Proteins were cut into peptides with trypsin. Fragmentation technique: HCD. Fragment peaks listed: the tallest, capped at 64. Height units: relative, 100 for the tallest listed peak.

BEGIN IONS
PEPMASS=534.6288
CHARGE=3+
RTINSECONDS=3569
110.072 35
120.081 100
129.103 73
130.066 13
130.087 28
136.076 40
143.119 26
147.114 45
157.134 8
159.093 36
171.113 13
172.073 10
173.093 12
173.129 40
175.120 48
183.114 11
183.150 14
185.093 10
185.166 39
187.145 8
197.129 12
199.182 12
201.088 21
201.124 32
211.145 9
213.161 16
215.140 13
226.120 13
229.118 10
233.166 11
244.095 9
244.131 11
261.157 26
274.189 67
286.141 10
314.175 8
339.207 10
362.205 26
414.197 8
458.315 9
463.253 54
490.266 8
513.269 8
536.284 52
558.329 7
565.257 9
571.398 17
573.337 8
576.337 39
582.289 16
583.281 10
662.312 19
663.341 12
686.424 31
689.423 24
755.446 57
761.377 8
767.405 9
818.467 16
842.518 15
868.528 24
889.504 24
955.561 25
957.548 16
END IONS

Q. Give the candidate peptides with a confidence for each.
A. VLGNESIAELLTTNK [0.99]

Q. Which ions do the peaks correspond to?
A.
129.103 → y1-H2O
130.087 → y1-NH3
147.114 → y1
173.093 → y3-NH3^2+
185.166 → a2
213.161 → b2
244.131 → y2-NH3
261.157 → y2
314.175 → internal IAE
362.205 → y3
463.253 → y4
513.269 → b5
558.329 → y5-H2O
576.337 → y5
582.289 → b6-H2O
583.281 → b6-NH3
689.423 → y6
767.405 → b8-NH3
818.467 → y7
889.504 → y8

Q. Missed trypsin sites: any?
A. Count: 0.